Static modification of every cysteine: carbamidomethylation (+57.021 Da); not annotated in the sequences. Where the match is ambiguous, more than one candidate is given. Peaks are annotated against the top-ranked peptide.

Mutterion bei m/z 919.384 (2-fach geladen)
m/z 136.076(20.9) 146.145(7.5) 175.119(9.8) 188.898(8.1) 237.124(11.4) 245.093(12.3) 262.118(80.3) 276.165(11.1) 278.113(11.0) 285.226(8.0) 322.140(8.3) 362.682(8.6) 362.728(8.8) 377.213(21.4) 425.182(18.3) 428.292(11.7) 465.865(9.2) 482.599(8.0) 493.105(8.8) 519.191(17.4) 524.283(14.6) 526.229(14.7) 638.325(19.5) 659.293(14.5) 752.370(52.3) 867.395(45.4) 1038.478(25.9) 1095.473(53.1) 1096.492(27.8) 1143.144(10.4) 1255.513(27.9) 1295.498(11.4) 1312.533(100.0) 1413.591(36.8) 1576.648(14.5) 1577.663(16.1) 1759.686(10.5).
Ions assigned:
y1 +R: 175.119
y2 +T: 276.165
y3 +T: 377.213
y4 +F: 524.283
y5 +N: 638.325
y6 +N: 752.370
y7 +N[Deamidated]: 867.395
y10 +GGN: 1095.473
y11 +C: 1255.513
y12 +G: 1312.533
y13 +T: 1413.591
y14 +Y: 1576.648
b2 +FN: 262.118
b3 +Y: 425.182
b4 +T: 526.229
y12-NH3: 1295.498
b2-NH3: 245.093
int. NY: 278.113
int. YTG: 322.140
imm. Y: 136.076
y14 iso1: 1577.663
Interpretation: FNYTGCGGNN[Deamidated]NNFTTR, strong
PTMs: deamidation on N10
Formula: C76H108N24O28S
Calculated mass: 1836.7486 Da
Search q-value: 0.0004
Protein: Tissue factor pathway inhibitor (Tfpi, O54819)
Species: Mus musculus
Precursor neutral mass: 1836.753 Da
Order not fixed by the main ion series: F1-N2, G7-N9

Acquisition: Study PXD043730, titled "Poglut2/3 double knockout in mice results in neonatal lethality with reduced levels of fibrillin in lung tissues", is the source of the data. The biological material was derived from Mus musculus. Cleavage enzyme: trypsin. Tandem mass spectra were obtained on Q Exactive by means of HCD fragmentation.